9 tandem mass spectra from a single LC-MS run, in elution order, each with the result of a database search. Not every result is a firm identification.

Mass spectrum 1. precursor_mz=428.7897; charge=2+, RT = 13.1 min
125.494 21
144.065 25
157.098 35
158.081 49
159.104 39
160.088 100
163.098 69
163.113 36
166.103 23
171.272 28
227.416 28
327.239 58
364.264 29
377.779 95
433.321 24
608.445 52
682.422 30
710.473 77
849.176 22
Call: not identified
Neutral mass: 855.565 Da

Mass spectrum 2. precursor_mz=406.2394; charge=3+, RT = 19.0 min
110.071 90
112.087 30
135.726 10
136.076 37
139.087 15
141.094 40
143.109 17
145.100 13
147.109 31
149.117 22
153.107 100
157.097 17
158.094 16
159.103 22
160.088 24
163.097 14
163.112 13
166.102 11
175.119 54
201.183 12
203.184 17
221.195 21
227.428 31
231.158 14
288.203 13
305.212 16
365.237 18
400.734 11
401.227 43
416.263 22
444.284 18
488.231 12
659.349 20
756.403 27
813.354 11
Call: [iTRAQ8plex]-PRQDLQR (45%); or [iTRAQ8plex]-RPQDQLR (15%)
Another sequence also explains some of the peaks.
Neutral mass: 1215.696 Da
Fragment matches (best match): Imm-R-NH3 112.087, y1-NH3 158.094, y1 175.119, cleaved tag 305.212, b4^2 401.227, y3 416.263, y5 659.349

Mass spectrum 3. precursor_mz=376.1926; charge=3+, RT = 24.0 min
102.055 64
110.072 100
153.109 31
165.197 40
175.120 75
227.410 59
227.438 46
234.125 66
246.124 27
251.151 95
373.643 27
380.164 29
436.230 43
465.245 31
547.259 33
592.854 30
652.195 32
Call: not identified
Neutral mass: 1125.556 Da

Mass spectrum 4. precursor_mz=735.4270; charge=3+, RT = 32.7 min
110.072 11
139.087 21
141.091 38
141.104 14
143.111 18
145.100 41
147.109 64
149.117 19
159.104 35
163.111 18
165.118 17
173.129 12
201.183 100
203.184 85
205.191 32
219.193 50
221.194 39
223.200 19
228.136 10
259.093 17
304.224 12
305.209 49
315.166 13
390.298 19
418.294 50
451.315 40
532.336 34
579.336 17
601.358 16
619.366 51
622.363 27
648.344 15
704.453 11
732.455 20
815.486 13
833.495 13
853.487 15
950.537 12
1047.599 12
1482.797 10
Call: [iTRAQ8plex]-INSITVDNC[Carbamidomethyl]K[iTRAQ8plex]K[iTRAQ8plex] (95%)
Elemental formula: C74[13C]21H166N25[15N]3O28S
Monoisotopic mass: 2203.2763 Da
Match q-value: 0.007
Neutral mass: 2203.259 Da
Order taken from the database: V6-D7, N8-K10
Fragment matches: cleaved tag 305.209, internal-NSI 315.166, a1 390.298, b1 418.294, y1 451.315, b2 532.336, b3-H2O 601.358, b3 619.366, a4 704.453, b4 732.455, b5-H2O 815.486, b5 833.495, b7 1047.599

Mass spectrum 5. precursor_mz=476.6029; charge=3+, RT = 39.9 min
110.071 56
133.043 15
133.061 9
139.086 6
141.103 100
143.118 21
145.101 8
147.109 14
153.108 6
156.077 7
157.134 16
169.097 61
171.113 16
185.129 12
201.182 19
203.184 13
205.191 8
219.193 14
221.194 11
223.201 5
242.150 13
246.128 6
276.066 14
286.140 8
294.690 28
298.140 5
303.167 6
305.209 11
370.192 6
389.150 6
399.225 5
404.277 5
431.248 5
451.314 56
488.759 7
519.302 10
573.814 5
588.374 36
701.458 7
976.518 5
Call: unknown
Neutral mass: 1426.787 Da

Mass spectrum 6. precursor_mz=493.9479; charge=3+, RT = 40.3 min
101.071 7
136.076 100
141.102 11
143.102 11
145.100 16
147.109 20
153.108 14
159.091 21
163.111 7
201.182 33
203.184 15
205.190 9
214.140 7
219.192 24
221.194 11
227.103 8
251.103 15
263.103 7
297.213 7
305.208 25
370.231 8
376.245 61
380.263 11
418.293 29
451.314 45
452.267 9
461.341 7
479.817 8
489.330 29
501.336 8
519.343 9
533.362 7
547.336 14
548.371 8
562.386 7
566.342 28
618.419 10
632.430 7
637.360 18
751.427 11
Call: [iTRAQ8plex]-ALFDYDK[iTRAQ8plex] (85%)
Elemental formula: C55[13C]14H106N14[15N]2O19
Monoisotopic mass: 1478.8231 Da
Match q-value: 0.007
Neutral mass: 1478.822 Da
Order taken from the database: F3-D4
Fragment matches: Imm-Y 136.076, cleaved tag 305.208, b1 376.245, y1 451.314, a2 461.341, b2 489.330, y2 566.342, b4 751.427

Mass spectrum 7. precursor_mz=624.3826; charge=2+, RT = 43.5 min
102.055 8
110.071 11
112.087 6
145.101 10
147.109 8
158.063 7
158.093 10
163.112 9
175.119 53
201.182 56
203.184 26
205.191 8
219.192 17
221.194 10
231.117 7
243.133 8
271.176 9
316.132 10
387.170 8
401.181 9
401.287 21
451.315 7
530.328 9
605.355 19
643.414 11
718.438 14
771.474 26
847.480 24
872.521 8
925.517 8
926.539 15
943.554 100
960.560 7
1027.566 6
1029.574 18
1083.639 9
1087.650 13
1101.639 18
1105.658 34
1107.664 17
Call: [iTRAQ8plex]-TQAELLLR (25%); or [iTRAQ8plex]-TQALELLR (5%)
These differ by one swap of neighbours.
Neutral mass: 1246.751 Da
Fragment matches (best match): Imm-E 102.055, Imm-R-NH3 112.087, y1-NH3 158.093, y1 175.119, y2-NH3 271.176, y3 401.287, b3 605.355, y5 643.414, b5 847.480, b6 960.560

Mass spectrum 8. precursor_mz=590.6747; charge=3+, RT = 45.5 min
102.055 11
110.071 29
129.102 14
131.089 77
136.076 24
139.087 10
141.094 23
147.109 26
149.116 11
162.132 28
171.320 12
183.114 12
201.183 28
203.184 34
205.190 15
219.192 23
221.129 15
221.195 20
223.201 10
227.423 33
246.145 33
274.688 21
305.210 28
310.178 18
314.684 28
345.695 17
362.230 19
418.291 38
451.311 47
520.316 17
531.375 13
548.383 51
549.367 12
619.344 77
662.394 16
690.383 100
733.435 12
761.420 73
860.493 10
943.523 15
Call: [iTRAQ8plex]-GWAAAVTFNPK[iTRAQ8plex] (95%)
Elemental formula: C69[13C]14H128N20[15N]2O20
Monoisotopic mass: 1769.0086 Da
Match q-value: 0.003
Neutral mass: 1769.002 Da
Order taken from the database: W2-A3, T7-N9
Fragment matches: y2^2 274.688, cleaved tag 305.210, b1 362.230, y1 451.311, a2 520.316, b3 619.344, b4 690.383, b5 761.420, b6 860.493, b7-H2O 943.523

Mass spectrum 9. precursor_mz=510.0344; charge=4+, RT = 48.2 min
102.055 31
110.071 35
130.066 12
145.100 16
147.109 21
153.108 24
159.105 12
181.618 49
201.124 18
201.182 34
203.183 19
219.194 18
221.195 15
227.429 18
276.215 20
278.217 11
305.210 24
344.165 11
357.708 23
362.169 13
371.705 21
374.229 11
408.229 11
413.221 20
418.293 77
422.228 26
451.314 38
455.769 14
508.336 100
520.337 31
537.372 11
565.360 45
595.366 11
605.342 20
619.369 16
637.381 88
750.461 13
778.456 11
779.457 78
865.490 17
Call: unassigned
Neutral mass: 2036.108 Da

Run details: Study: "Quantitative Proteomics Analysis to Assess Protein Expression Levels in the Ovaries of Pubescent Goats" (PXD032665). The material is from Capra hircus. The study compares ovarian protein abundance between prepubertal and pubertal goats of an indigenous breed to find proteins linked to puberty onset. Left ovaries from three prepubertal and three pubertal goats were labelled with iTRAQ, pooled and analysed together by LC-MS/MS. Sample details: strain: Anhui white goat; material: ovary; itraq mix: prepubertal and pubertal ovaries. The sample was digested using trypsin. For these measurements the instrument was Q Exactive HF.